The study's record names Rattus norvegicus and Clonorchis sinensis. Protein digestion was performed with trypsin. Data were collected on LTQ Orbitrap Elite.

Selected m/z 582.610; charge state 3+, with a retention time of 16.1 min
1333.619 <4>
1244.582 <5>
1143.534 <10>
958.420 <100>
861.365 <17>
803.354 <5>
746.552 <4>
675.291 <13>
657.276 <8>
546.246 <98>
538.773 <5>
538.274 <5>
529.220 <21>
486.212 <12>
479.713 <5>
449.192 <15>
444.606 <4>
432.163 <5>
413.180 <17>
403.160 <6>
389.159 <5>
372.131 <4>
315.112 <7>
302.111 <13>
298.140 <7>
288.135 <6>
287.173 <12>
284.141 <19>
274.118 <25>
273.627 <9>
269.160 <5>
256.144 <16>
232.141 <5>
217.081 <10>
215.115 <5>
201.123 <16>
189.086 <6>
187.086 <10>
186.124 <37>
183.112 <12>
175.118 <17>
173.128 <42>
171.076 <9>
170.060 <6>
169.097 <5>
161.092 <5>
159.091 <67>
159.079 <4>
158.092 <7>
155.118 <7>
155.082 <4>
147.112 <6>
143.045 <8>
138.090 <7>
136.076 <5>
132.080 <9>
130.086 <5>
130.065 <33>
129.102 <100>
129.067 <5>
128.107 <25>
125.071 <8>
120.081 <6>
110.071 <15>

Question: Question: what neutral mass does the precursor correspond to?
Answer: 1744.808 Da, from (m/z − 1.00728) × 3.

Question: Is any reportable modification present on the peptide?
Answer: Yes. Modification entry: carbamidomethylation on C13.

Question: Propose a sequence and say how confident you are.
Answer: VTDWTGKPWEPGC[+57.0215]GR
Chance of being right: 99%
Other contenders: none found

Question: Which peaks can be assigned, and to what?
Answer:
| m/z | ion |
|---|---|
| 155.082 | internal PG |
| 158.092 | y(1)-17 |
| 159.091 | immonium W |
| 173.128 | a(2) |
| 175.118 | y(1) |
| 183.112 | b(2)-18 |
| 186.124 | internal GK |
| 189.086 | internal TD-28 |
| 201.123 | b(2) |
| 215.115 | y(2)-17 |
| 217.081 | internal TD |
| 232.141 | y(2) |
| 256.144 | internal PW-28 |
| 269.160 | internal TGK-18 |
| 273.627 | y(5)^2 |
| 274.118 | internal DW-28 |
| 284.141 | internal PW |
| 287.173 | internal TGK |
| 288.135 | internal WT |
| 298.140 | b(3)-18 |
| 302.111 | internal DW |
| 315.112 | internal PGC[+57.0215] |
| 372.131 | internal PGC[+57.0215]G |
| 403.160 | internal TDW |
| 413.180 | internal PWE |
| 432.163 | y(4)-17 |
| 449.192 | y(4) |
| 479.713 | y(8)^2 |
| 529.220 | y(5)-17 |
| 546.246 | y(5) |
| 657.276 | y(6)-18 |
| 675.291 | y(6) |
| 861.365 | y(7) |
| 958.420 | y(8) |
| 1143.534 | y(10) |
| 1244.582 | y(11) |

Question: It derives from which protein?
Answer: phosphoenolpyruvate carboxykinase (GTP) (CLF_103490, H2KQ97, Clonorchis sinensis), residues 378 to 392; it is shared, with other genes numbering 2.